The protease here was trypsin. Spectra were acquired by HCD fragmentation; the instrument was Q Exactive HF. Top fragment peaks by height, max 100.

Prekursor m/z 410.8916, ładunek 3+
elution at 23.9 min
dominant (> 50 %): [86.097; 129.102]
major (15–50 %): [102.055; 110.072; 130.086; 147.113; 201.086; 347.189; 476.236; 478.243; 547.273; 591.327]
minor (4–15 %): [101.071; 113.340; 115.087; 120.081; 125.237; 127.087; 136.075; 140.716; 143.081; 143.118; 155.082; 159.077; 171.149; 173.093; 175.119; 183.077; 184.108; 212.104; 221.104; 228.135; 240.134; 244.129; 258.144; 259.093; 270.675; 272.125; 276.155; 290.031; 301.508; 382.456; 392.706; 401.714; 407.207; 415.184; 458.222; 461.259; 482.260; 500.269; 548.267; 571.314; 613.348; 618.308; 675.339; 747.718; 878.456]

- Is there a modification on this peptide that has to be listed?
  None to report.

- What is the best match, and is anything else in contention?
  LKEELAAEAEK (99%)

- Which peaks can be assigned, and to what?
  86.097 (Imm-L/I), 102.055 (Imm-E), 129.102 (y1-18), 130.086 (y1-17), 147.113 (y1), 258.144 (y2-18), 272.125 (AAE internal), 276.155 (y2), 347.189 (y3), 458.222 (y4-18), 476.236 (y4), 482.260 (b4-18), 500.269 (b4), 547.273 (y5), 613.348 (b5), 618.308 (y6)

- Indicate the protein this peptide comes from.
  DUF349 domain-containing protein (OGH68_06205, A0ABY6I2P8), residues 278 to 288.

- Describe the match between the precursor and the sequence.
  The calculated m/z is 410.8907, so the error is +2.1 ppm.

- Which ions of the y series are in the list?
  y1, y2, y3, y4, y5 and y6.

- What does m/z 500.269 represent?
  You are looking at b4 at m/z 500.269, which corresponds to the first 4 residues (LKEE), charge 1+.